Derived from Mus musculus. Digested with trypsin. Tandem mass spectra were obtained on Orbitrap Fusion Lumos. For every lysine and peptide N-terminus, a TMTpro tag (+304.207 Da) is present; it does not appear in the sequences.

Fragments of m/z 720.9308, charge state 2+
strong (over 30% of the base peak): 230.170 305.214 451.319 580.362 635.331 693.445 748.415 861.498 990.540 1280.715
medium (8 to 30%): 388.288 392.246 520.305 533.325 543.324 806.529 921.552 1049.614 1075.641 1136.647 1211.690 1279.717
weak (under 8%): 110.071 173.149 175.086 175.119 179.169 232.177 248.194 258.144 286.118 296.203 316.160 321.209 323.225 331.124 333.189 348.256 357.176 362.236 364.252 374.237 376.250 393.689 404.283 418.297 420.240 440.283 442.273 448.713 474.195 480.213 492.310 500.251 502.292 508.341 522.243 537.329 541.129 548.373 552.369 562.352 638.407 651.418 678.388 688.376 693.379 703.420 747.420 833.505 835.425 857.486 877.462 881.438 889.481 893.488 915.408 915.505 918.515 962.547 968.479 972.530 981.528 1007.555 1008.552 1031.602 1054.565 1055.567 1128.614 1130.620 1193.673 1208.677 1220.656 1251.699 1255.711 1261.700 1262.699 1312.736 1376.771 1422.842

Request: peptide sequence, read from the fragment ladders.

In neutral form, the 2+ precursor at m/z 720.9308 has a mass of 1439.847 Da.

y series (read from the C-terminus; start 19.018, water plus a proton):
y1 451.319: +432.301 = K(+304.21)
y2 580.362: +129.043 = E
y3 693.445: +113.083 = L/I
y4 806.529: +113.084 = L/I
y5 921.552: +115.023 = D
y6 1049.614: +128.062 = Q
What is left from the last y ion to MH+: 391.24 = S with the terminal +304.21

b series read N-terminus first; origin at a proton (1.007):
b1 392.246: +391.239 = S with the terminal +304.21
b2 520.305: +128.059 = Q
b3 635.331: +115.026 = D
b4 748.415: +113.084 = L/I
b5 861.498: +113.083 = L/I
b6 990.540: +129.042 = E
The whole peptide (MH+ - H2O) lies 432.30 above the last b ion, matching K(+304.21)

It matches SQDIIEK, which is 1439.848 Da by calculation. The ladders do not distinguish L from I.

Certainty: firm, 99%
Explained peaks: 305.214 [cleaved tag], 357.176 [int. QDI], 364.252 [a1], 392.246 [b1], 451.319 [y1], 492.310 [a2], 502.292 [b2-H2O], 520.305 [b2], 562.352 [y2-H2O], 580.362 [y2], 635.331 [b3], 693.445 [y3], 748.415 [b4], 806.529 [y4], 833.505 [a5], 861.498 [b5], 921.552 [y5], 962.547 [a6], 972.530 [b6-H2O], 990.540 [b6], 1031.602 [y6-H2O], 1049.614 [y6]